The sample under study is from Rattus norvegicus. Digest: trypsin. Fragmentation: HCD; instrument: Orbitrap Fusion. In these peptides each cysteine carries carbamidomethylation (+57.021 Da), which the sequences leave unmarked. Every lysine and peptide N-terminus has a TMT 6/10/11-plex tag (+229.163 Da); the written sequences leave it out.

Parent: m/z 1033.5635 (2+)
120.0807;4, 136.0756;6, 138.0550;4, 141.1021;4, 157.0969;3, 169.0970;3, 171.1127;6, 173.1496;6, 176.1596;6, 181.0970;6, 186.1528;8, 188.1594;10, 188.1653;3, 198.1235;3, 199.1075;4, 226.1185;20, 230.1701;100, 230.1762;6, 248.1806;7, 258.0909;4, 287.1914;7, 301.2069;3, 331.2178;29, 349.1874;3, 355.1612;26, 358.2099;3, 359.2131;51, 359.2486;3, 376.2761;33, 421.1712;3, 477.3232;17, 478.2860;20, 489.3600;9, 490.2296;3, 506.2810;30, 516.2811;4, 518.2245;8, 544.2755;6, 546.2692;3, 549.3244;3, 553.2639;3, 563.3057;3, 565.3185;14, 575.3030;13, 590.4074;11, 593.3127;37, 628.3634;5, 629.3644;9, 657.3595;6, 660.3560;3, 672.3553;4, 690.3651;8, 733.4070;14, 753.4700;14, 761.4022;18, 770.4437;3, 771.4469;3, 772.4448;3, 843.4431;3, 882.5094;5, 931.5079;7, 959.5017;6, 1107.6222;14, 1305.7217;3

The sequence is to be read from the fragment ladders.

The precursor's neutral mass is 2065.112 Da, given m/z 1033.5635 and charge 2+.

Start at 19.018 (water plus a proton) and follow the y series from the C-terminus:
y1 376.2761: +357.2583 = K(+229.16)
y2 477.3232: +101.0471 = T
y3 590.4074: +113.0842 = L/I
y4 753.4700: +163.0626 = Y
y5 882.5094: +129.0394 = E
y7 1107.6222: +225.1128 = a gap that may be P + Q (this step gives no order)
y9 1305.7217: +198.0995 = a gap that may be P + T (this step gives no order)
Gap between the last y ion and the whole peptide (MH+): 760.40 = a gap, left open

b series, N-terminal end first, starting from the mass of a proton (1.007):
b1 359.2131: +358.2058 = E with the terminal +229.16
b2 506.2810: +147.0679 = F
b3 593.3127: +87.0317 = S
b4 690.3651: +97.0524 = P
b5 761.4022: +71.0371 = A
b7 959.5017: +198.0995 = a gap that may be P + T (this step gives no order)

Putting the steps together: EFSPA<gap 198.0995><gap 225.1128>EYLTK. This is not a full sequence. Read L as L or I.

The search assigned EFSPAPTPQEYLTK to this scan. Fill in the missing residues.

The gap of 198.0995 is PT, calculated 198.100.
The gap of 225.1128 is PQ, calculated 225.111.
Its calculated mass is 2065.114 Da, and the precursor gives 2065.112.

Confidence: very high, 99%
Identified fragments:
  120.0807 immonium F
  136.0756 immonium Y
  141.1021 int. PA-CO
  169.0970 int. PA
  171.1127 int. PT-CO
  181.0970 int. PT-H2O
  198.1235 int. PQ-CO
  199.1075 int. PT
  226.1185 int. PQ
  230.1701 intact tag
  331.2178 a1
  355.1612 int. PQE
  359.2131 b1
  359.2486 y1-NH3
  376.2761 y1
  421.1712 int. QEY
  477.3232 y2
  478.2860 a2
  506.2810 b2
  518.2245 int. PQEY
  553.2639 int. PTPQE
  565.3185 a3
  575.3030 b3-H2O
  590.4074 y3
  593.3127 b3
  672.3553 b4-H2O
  690.3651 b4
  733.4070 a5
  753.4700 y4
  761.4022 b5
  882.5094 y5
  931.5079 a7
  959.5017 b7
  1107.6222 y7
  1305.7217 y9